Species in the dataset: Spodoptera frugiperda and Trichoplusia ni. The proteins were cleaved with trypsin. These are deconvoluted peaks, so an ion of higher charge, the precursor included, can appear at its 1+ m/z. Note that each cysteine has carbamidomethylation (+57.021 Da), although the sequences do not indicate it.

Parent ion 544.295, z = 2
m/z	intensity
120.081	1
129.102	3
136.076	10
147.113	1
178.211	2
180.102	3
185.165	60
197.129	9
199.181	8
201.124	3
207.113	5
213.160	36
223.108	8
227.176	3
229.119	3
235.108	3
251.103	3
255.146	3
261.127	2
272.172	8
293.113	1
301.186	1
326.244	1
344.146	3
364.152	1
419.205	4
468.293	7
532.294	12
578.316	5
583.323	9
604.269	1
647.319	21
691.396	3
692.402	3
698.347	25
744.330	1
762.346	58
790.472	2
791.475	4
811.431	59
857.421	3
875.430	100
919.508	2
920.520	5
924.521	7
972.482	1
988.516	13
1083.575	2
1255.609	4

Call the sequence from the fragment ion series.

The precursor appears at m/z 544.295 with charge 2+; its neutral mass is 1086.575 Da.

y series (read from the C-terminus; start 19.018, water plus a proton):
y2 272.172: +253.154 = possibly P + R
y3 419.205: +147.033 = M(+15.99)
y4 532.294: +113.089 = L/I
y5 647.319: +115.025 = D
y6 762.346: +115.027 = D
y7 875.430: +113.084 = L/I
y8 988.516: +113.086 = L/I
Intact peptide (MH+) less the final y ion: 99.07 = V

b ions, from the N-terminus, starting at a proton (1.007):
b2 213.160: +212.153 = possibly L/I + V
b3 326.244: +113.084 = L/I

That gives VLLDDLM(+15.99)<253.154>; these steps do not settle the rest. L = Leu or Ile.

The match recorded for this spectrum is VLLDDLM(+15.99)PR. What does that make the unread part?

- PR: calculated 253.154, observed 253.154
Whole peptide: calculated 1086.574 Da, measured 1086.575.

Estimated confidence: 0.99
Labelled peaks:
185.165  a2+
199.181  internal LL-CO
201.124  internal LD-CO
213.160  b2+
227.176  internal LL
229.119  internal LD
255.146  y2-NH3+
261.127  internal LM(+15.99)
272.172  y2+
326.244  b3+
344.146  internal LDD
419.205  y3+
468.293  y4-CH4SO+
532.294  y4+
583.323  y5-CH4SO+
647.319  y5+
698.347  y6-CH4SO+
744.330  y6-H2O+
762.346  y6+
811.431  y7-CH4SO+
857.421  y7-H2O+
875.430  y7+
924.521  y8-CH4SO+
988.516  y8+